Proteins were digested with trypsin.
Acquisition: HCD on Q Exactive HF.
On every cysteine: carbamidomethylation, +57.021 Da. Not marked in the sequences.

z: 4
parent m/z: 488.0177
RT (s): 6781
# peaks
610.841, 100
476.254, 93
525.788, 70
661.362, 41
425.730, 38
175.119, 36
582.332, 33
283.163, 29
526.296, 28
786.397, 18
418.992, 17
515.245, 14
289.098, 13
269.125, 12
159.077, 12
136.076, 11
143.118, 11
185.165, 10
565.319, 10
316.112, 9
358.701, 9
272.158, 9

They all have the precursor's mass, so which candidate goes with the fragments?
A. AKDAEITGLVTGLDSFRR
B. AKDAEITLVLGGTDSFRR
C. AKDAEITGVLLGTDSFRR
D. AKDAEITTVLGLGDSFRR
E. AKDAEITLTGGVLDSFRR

Candidate A: AKDAEITGLVTGLDSFRR. Compare the matched b and y ions: 11 for A, 6 for B, 9 for C, 7 for D and 6 for E.

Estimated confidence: 0.99
Fragment matches:
159.077	internal TG
175.119	y1
283.163	y4²⁺
316.112	internal DAE
425.730	y7²⁺
476.254	y8²⁺
515.245	b5
525.788	y9²⁺
565.319	y4
582.332	y10²⁺
610.841	y11²⁺
661.362	y12²⁺
786.397	b8